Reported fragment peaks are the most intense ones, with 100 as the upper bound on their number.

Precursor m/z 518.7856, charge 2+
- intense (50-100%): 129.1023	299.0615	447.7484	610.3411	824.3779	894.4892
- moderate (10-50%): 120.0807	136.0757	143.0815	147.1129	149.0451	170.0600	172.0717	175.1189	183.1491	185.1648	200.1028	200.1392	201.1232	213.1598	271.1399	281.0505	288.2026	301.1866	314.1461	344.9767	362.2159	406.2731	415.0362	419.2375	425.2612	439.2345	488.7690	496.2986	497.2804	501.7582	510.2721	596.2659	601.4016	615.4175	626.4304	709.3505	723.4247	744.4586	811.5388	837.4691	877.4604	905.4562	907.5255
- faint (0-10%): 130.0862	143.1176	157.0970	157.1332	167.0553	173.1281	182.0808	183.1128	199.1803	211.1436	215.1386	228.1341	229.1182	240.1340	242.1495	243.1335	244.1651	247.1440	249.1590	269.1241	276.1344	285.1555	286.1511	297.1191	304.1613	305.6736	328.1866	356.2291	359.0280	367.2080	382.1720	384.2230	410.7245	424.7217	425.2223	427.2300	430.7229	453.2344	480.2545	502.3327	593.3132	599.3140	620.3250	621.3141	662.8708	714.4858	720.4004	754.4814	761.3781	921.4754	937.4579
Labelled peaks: 175.1189 [y1 +R]; 288.2026 [y2 +L]; 425.2612 [y3 +H]; 496.2986 [y4 +A]; 610.3411 [y5 +N]; 305.6736 [y5++]; 723.4247 [y6 +L]; 362.2159 [y6++]; 837.4691 [y7 +N]; 419.2375 [y7++]; 894.4892 [y8 +G]; 447.7484 [y8++]; 143.0815 [b1 +[+43.0058]-V]; 200.1028 [b2 +G]; 314.1461 [b3 +N]; 427.2300 [b4 +L]; 593.3132 [y5-NH3]; 410.7245 [y7-NH3++]; 877.4604 [y8-NH3]; 439.2345 [y8-NH3++]; 297.1191 [b3-NH3]; 286.1511 [a3]; 510.2721 [precursor-NH3++]; 285.1555 [int GNL]
Match: [+43.0058]-VGNLNAHLR (confidence 45%); [+43.0058]-VGNINAHLR (confidence 45%)
Measured neutral mass: 1035.557 Da

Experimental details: Label-free metaproteomics of stool microbes from healthy volunteers and ulcerative colitis patients, run in parallel with 16S rRNA sequencing, to find proteins differing between the groups. A subset of samples was also enriched with a biotinylated fluorophosphonate probe to profile active serine hydrolases. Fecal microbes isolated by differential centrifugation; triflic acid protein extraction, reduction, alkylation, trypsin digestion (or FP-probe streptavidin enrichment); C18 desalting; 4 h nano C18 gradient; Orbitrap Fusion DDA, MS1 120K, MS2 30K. Protease used: trypsin. Fragmentation: HCD; instrument: Orbitrap Fusion.